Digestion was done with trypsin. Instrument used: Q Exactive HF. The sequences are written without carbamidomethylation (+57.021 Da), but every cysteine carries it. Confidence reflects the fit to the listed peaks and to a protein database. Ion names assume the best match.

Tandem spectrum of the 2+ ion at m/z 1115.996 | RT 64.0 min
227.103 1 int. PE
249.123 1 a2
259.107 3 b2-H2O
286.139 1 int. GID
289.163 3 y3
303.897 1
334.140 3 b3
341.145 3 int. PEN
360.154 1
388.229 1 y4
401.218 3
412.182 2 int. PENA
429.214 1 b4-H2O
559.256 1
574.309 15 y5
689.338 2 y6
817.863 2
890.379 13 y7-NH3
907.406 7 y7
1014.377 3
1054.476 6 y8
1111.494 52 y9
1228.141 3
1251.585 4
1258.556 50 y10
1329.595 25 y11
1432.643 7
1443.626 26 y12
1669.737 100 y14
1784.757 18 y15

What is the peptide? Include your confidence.
1) EFGIDPENAFGFW(+31.99)DWVGGR - probable